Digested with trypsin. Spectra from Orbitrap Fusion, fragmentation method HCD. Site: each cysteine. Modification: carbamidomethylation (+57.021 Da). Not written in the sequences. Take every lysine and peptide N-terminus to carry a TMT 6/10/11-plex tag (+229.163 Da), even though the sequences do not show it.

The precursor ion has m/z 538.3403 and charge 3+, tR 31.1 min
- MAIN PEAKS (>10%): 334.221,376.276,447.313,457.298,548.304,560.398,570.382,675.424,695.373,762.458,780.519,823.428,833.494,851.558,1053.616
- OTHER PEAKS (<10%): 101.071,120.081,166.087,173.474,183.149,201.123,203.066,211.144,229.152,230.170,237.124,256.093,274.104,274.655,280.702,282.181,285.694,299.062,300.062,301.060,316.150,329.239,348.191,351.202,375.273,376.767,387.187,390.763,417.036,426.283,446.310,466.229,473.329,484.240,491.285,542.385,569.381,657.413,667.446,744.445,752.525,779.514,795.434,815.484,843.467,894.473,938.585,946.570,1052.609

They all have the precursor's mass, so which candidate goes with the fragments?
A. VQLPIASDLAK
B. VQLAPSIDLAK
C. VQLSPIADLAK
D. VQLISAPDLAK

A fits best. Ion matches (b and y): 15 for A, 10 for B, 11 for C and 10 for D.

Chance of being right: 99%
Peak identities:
101.071	Q immonium
183.149	int(LP-CO)
203.066	int(SD)
211.144	int(LP)
230.170	cleaved tag
256.093	int(ASD-H2O)
274.104	int(ASD)
280.702	y3^2+
282.181	int(PIA)
316.150	int(SDL)
329.239	b1
376.276	y1
387.187	int(IASD)
447.313	y2
457.298	b2
484.240	int(PIASD)
542.385	a3
560.398	y3
570.382	b3
657.413	y4-H2O
675.424	y4
744.445	y5-H2O
752.525	a5
762.458	y5
780.519	b5
815.484	y6-H2O
833.494	y6
851.558	b6
938.585	b7
946.570	y7
1053.616	b8